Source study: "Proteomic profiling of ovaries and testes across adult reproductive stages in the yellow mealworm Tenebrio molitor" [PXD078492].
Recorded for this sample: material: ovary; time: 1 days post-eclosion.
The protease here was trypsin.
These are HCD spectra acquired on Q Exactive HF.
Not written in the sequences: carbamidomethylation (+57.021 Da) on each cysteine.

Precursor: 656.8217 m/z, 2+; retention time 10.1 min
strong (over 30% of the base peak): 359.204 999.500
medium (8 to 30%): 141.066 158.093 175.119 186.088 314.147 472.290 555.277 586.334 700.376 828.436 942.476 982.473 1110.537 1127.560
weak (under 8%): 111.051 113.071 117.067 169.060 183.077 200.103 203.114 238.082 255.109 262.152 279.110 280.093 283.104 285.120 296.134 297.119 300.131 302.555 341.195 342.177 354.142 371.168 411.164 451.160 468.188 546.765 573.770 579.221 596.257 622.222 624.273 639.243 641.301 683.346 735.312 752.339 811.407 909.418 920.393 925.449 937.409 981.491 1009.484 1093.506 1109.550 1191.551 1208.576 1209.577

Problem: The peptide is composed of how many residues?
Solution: 12 residues.

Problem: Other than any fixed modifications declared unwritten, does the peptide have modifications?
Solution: No, none to report.

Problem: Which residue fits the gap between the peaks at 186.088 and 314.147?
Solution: The gap comes to 128.059. The residue that fits is glutamine (Q), residue mass 128.059.

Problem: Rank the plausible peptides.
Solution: NAQGNQNNLPSR
Confidence: 0.99
Alternative assignments: n/a

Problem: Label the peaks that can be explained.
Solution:
y1	175.119
y2	262.152
y3	359.204
y4	472.290
y5	586.334
y6	700.376
y7	828.436
y8	942.476
y9	999.500
y10	1127.560
b2	186.088
b3	314.147
b4	371.168
y3-H2O	341.195
y3-NH3	342.177
y6-NH3	683.346
y7-NH3	811.407
y8-NH3	925.449
y9-H2O	981.491
y9-NH3	982.473
y10-H2O	1109.550
y10-NH3	1110.537
y10-H2O 2+	555.277
b2-NH3	169.060
b3-H2O	296.134
b3-NH3	297.119
b4-NH3	354.142
b5-NH3	468.188
b9-NH3	937.409
a2	158.093
int. AQ	200.103
int. QGN	300.131

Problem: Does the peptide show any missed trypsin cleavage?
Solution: None present.

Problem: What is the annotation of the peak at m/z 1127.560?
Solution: The ion y10 accounts for m/z 1127.560: the last 10 residues (QGNQNNLPSR), charge 1+.

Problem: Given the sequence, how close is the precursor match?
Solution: By calculation the m/z is 656.8213, which means an error of +0.7 ppm.

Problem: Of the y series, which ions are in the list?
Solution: y1, y2, y3, y4, y5, y6, y7, y8, y9 and y10.